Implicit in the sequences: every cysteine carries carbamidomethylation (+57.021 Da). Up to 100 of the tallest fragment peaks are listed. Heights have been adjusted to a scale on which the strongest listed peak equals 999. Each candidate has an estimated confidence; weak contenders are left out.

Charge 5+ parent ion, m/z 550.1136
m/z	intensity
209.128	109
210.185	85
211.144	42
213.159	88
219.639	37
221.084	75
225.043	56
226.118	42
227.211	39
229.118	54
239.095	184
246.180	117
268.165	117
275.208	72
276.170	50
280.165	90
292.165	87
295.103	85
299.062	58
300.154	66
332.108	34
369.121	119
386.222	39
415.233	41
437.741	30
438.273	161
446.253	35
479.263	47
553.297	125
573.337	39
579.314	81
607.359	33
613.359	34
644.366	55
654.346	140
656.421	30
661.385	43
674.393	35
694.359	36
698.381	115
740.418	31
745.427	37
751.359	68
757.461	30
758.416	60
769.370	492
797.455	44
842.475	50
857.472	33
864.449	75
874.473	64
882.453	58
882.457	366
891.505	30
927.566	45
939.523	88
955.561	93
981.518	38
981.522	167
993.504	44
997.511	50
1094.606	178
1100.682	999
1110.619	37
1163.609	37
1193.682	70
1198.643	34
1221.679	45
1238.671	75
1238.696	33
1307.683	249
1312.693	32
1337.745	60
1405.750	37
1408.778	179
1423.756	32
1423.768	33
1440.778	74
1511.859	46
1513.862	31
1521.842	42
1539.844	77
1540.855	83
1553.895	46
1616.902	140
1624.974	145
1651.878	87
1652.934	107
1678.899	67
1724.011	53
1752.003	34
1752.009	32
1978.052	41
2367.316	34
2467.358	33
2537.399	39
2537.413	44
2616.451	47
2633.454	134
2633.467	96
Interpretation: IPAVFKIDALNENKVLVLDTDYKK
Assignment confidence: secure, 99%
Could also be: none in contention
Formula: C127H208N30O37
Theoretical neutral mass: 2745.5317 Da
Mass error: -0.0 ppm
Share of listed intensity explained: 34%
Bonds covered: 17 of 23
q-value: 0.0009
Measured neutral mass: 2745.532 Da
Order not fixed by the main ion series: A3-F5, D8-A9, N11-N13
Marked peaks: y2 (275.21), y3 (438.27), y3^2 (219.64), y4 (553.30), y5 (654.35), y6 (769.37), y7 (882.46), y8 (981.52), y9 (1094.61), y10 (1193.68), y11^2 (661.39), y14 (1678.90), y17 (1978.05), y19^3 (740.42), y23 (2633.45), b2 (211.14), b6 (656.42), b9 (955.56), b15 (1652.93), y6-18 (751.36), y7-18 (864.45), y23-17 (2616.45), a9 (927.57), internal PAV (268.17), internal IDA (300.15), internal DTD (332.11), internal PAVF (415.23)

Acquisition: The biological material was derived from Homo sapiens. The proteins were cleaved with trypsin. Instrument and fragmentation method: Q Exactive, HCD.